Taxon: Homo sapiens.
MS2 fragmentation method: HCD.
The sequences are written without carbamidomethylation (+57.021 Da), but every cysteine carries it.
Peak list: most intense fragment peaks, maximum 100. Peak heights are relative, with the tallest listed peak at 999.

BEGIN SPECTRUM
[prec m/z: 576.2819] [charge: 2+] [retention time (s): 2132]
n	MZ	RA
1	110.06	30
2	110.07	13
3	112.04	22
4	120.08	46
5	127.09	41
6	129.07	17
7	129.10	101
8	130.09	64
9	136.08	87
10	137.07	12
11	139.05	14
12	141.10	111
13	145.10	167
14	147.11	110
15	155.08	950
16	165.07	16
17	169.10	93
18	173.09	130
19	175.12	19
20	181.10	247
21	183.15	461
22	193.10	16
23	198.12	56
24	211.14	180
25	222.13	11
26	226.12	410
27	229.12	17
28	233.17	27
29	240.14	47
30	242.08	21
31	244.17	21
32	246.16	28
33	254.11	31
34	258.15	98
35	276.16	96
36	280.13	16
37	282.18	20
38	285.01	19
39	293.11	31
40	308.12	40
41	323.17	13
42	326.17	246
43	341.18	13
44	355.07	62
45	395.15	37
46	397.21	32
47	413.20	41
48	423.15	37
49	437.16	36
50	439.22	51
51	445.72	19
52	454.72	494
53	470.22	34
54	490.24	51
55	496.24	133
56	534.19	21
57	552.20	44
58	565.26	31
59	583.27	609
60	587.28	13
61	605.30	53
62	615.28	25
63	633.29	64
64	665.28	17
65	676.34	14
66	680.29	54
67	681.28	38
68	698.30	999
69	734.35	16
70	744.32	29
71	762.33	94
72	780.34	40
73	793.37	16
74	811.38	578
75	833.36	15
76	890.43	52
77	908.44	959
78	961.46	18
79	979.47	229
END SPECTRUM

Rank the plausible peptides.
{"ATAPLDSGYEK": 0.99}

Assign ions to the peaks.
y1 147.11 | y2 276.16 | y3 439.22 | y4 496.24 | y5 583.27 | y6 698.30 | y7 811.38 | y8 908.44 | y8^2 454.72 | y9 979.47 | y9^2 490.24 | b2 173.09 | b4 341.18 | y1-H2O 129.10 | y1-NH3 130.09 | y2-H2O 258.15 | y5-H2O 565.26 | y6-H2O 680.29 | y7-H2O 793.37 | y8-H2O 890.43 | y8-H2O^2 445.72 | y9-H2O 961.46 | b2-H2O 155.08 | b3-H2O 226.12 | b4-H2O 323.17 | a2 145.10 | internal-AP-CO 141.10 | internal-AP 169.10 | internal-PL-CO 183.15 | internal-PL 211.14 | internal-LD 229.12 | internal-APL 282.18 | internal-YE 293.11 | internal-SGY 308.12 | internal-PLD 326.17 | internal-APLD 397.21 | internal-PLDS 413.20 | internal-DSGY 423.15 | internal-PLDSG 470.22 | internal-PLDSGY 633.29 | imm Y 136.08